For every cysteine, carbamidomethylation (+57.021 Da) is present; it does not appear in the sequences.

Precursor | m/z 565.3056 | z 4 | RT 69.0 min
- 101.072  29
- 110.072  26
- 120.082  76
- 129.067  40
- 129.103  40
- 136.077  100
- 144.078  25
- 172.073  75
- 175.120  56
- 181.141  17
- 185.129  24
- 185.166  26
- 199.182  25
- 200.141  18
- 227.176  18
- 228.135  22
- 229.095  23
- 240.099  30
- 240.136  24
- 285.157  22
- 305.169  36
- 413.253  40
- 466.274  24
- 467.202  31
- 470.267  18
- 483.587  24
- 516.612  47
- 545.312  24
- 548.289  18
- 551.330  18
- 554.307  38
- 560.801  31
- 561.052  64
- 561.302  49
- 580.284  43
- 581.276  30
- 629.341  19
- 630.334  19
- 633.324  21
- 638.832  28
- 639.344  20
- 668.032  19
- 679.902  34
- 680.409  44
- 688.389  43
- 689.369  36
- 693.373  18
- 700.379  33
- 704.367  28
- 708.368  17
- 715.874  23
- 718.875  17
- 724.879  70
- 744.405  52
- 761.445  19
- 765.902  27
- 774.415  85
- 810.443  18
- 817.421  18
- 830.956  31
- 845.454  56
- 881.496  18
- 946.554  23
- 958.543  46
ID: QQGGNIIVATPGRLEDMFRR (high, 90%)
Elemental formula: C96H160N32O29S
Precursor mass error: +8.1 ppm
Share of listed intensity explained: 56%
Bond coverage: 8 of 19
Protein's organism: Homo sapiens
Measured neutral mass: 2257.193 Da
Order not fixed by the main ion series: G3-I6, P11-D16, M17-R19
Peak annotations:
- 101.072  29 = a1
- 110.072  26 = unassigned
- 120.082  76 = imm F
- 129.067  40 = unassigned
- 129.103  40 = unassigned
- 136.077  100 = unassigned
- 144.078  25 = int(GN-CO)
- 172.073  75 = int(GN)
- 175.120  56 = y1
- 181.141  17 = unassigned
- 185.129  24 = unassigned
- 185.166  26 = unassigned
- 199.182  25 = int(II-CO)
- 200.141  18 = int(NI-CO)
- 227.176  18 = int(II)
- 228.135  22 = int(NI)
- 229.095  23 = int(GGN)
- 240.099  30 = b2-NH3
- 240.136  24 = unassigned
- 285.157  22 = int(GNI)
- 305.169  36 = y4²⁺
- 413.253  40 = unassigned
- 466.274  24 = unassigned
- 467.202  31 = b5-H2O
- 470.267  18 = unassigned
- 483.587  24 = y12³⁺
- 516.612  47 = y13³⁺
- 545.312  24 = unassigned
- 548.289  18 = unassigned
- 551.330  18 = unassigned
- 554.307  38 = y14³⁺
- 560.801  31 = parent-H2O⁴⁺
- 561.052  64 = parent-NH3⁴⁺
- 561.302  49 = parent-NH3⁴⁺+i
- 580.284  43 = b6-H2O
- 581.276  30 = b6-NH3
- 629.341  19 = unassigned
- 630.334  19 = unassigned
- 633.324  21 = unassigned
- 638.832  28 = y10²⁺
- 639.344  20 = unassigned
- 668.032  19 = y18³⁺
- 679.902  34 = unassigned
- 680.409  44 = unassigned
- 688.389  43 = unassigned
- 689.369  36 = y11²⁺
- 693.373  18 = b7-H2O
- 700.379  33 = unassigned
- 704.367  28 = unassigned
- 708.368  17 = unassigned
- 715.874  23 = y12-H2O²⁺
- 718.875  17 = unassigned
- 724.879  70 = y12²⁺
- 744.405  52 = unassigned
- 761.445  19 = unassigned
- 765.902  27 = y13-NH3²⁺
- 774.415  85 = y13²⁺
- 810.443  18 = b8
- 817.421  18 = unassigned
- 830.956  31 = y14²⁺
- 845.454  56 = unassigned
- 881.496  18 = b9
- 946.554  23 = unassigned
- 958.543  46 = unassigned

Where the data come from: Source species: Homo sapiens. The sample: extract: whole proteome; method: triplex SILAC (light/medium/heavy), basic reversed-phase fractionation, Q Exactive; silac mix: light DMSO, medium lenalidomide 1 uM, heavy lenalidomide 10 uM; fraction: 21. The sample was digested using trypsin. Precursor fragmentation: HCD.